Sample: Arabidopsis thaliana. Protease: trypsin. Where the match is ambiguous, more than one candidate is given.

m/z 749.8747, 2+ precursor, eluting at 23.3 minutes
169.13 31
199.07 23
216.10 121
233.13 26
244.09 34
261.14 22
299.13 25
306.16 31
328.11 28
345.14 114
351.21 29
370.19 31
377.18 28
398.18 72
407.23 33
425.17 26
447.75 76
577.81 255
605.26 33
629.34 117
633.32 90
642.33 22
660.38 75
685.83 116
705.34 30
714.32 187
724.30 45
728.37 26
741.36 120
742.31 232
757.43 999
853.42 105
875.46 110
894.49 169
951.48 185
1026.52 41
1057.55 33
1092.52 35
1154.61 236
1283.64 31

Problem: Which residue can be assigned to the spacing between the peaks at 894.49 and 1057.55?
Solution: Delta = 163.06; match: tyrosine (Y) (residue mass 163.06).

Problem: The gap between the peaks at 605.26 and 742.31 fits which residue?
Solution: For a gap of 137.05, the match is histidine (H), with residue mass 137.06.

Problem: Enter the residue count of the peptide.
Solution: It has 12 residues.

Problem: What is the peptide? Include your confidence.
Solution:
1. TNEPYHPPRPYK, 99%

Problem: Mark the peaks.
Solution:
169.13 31 n/a
199.07 23 b2-NH3+
216.10 121 b2+
233.13 26 n/a
244.09 34 int. NE
261.14 22 n/a
299.13 25 n/a
306.16 31 n/a
328.11 28 b3-NH3+
345.14 114 b3+
351.21 29 int. PPR
370.19 31 n/a
377.18 28 n/a
398.18 72 int. PYH
407.23 33 y3+
425.17 26 b4-NH3+
447.75 76 y7++
577.81 255 y9++
605.26 33 b5+
629.34 117 n/a
633.32 90 y10-H2O++
642.33 22 y10++
660.38 75 y5+
685.83 116 n/a
705.34 30 n/a
714.32 187 a6+
724.30 45 b6-H2O+
728.37 26 n/a
741.36 120 parent-NH3++
742.31 232 b6+
757.43 999 y6+
853.42 105 n/a
875.46 110 n/a
894.49 169 y7+
951.48 185 n/a
1026.52 41 n/a
1057.55 33 y8+
1092.52 35 b9+
1154.61 236 y9+
1283.64 31 y10+

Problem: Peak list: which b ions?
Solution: b2, b3, b5, b6 and b9.

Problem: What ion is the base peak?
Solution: m/z 757.43, ion y6+, the last 6 residues (PPRPYK), charge 1+.